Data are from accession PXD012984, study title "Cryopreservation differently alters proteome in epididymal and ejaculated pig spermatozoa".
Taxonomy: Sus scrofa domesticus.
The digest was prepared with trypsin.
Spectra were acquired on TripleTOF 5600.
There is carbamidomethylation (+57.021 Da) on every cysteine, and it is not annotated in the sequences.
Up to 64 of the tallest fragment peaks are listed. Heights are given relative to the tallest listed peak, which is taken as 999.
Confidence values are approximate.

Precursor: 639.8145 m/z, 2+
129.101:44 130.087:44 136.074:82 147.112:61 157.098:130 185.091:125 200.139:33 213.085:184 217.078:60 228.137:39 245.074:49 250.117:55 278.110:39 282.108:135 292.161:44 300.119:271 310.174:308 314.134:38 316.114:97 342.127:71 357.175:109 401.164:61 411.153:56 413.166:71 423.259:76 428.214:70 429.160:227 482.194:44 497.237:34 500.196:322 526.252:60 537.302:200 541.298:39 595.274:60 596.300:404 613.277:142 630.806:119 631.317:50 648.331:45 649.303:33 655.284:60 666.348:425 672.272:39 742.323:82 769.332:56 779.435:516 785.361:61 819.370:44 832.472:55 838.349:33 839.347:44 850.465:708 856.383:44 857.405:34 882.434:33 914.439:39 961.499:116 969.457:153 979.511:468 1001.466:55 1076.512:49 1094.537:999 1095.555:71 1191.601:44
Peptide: SPDEALENIYK (almost certain)
Molecular formula: C56H87N13O21; Calculated mass: 1277.6139 Da; Precursor mass error: +0.4 ppm; Explained intensity: 89%; Bond coverage: 10 of 10; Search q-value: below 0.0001; Species: Sus scrofa; Precursor neutral mass: 1277.614 Da
Annotated peaks: 147.112 -> y1, 310.174 -> y2, 423.259 -> y3, 537.302 -> y4, 666.348 -> y5, 779.435 -> y6, 850.465 -> y7, 979.511 -> y8, 1094.537 -> y9, 1191.601 -> y10, 596.300 -> y10 2+, 185.091 -> b2, 300.119 -> b3, 429.160 -> b4, 500.196 -> b5, 613.277 -> b6, 742.323 -> b7, 856.383 -> b8, 969.457 -> b9, 129.101 -> y1-H2O, 130.087 -> y1-NH3, 648.331 -> y5-H2O, 832.472 -> y7-H2O, 961.499 -> y8-H2O, 1076.512 -> y9-H2O, 282.108 -> b3-H2O, 411.153 -> b4-H2O, 482.194 -> b5-H2O, 595.274 -> b6-H2O, 838.349 -> b8-H2O, 839.347 -> b8-NH3, 157.098 -> a2, 401.164 -> a4, 630.806 -> p-H2O 2+, 213.085 -> PD internal, 245.074 -> DE internal, 316.114 -> DEA internal, 342.127 -> PDE internal, 357.175 -> LEN internal, 413.166 -> PDEA internal, 428.214 -> ALEN internal, 526.252 -> PDEAL internal, 136.074 -> Imm-Y